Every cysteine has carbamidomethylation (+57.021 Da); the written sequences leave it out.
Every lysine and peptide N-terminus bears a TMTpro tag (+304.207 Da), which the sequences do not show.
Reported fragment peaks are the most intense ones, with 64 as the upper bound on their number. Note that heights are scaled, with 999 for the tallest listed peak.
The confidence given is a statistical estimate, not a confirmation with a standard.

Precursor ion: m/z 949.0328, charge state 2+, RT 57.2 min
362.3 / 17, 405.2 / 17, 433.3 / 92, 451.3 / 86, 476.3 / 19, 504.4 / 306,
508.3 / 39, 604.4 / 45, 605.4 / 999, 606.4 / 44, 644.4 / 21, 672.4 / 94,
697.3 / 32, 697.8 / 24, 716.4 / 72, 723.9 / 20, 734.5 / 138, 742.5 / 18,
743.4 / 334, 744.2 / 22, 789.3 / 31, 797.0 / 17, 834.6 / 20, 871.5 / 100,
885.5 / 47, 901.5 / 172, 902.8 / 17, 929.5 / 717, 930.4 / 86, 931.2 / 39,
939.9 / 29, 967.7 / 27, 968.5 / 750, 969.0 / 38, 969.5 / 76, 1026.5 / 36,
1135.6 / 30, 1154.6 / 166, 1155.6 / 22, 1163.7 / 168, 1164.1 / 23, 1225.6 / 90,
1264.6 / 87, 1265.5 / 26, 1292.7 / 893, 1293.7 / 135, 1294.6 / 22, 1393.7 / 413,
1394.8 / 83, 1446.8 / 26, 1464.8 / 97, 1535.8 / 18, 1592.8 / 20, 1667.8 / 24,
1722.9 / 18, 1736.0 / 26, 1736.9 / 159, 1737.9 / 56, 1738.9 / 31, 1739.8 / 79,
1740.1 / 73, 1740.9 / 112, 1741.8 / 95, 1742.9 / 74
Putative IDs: {"GAAPAAWPHEPGK": "near certain"}
Elemental formula: C75[13C]14H135N19[15N]4O22
Monoisotopic mass: 1896.0503 Da
Precursor mass error: +0.4 ppm
Share of listed intensity explained: 83%
Protein: Phosphate-binding protein (KY5_3809, A0A291QBG6)
Residues: 210-222
Species: Streptomyces formicae
Ions assigned: 362.3 = b_1 | 405.2 = a_2 | 433.3 = b_2 | 451.3 = y_1 | 476.3 = a_3 | 504.4 = b_3 | 508.3 = y_2 | 604.4 = y_8-H2O++ | 605.4 = y_3 | 606.4 = y_3 isotope | 644.4 = a_5 | 672.4 = b_5 | 697.3 = y_10++ | 716.4 = y_4-H2O | 734.5 = y_4 | 743.4 = b_6 | 871.5 = y_5 | 901.5 = a_7 | 929.5 = b_7 | 930.4 = b_7 isotope | 939.9 = p-H2O++ | 968.5 = y_6 | 1026.5 = b_8 | 1135.6 = a_9 | 1154.6 = y_7 | 1155.6 = y_7 isotope | 1163.7 = b_9 | 1225.6 = y_8 | 1264.6 = a_10 | 1292.7 = b_10 | 1293.7 = b_10 isotope | 1393.7 = y_10 | 1394.8 = y_10 isotope | 1464.8 = y_11

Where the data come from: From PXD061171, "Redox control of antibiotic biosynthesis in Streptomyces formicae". The sample under study is from Streptomyces formicae. Proteins were subjected to digestion with trypsin. Spectra were recorded on Orbitrap Eclipse using CID fragmentation. Fragments were measured at unit resolution, so match them within 0.5 m/z.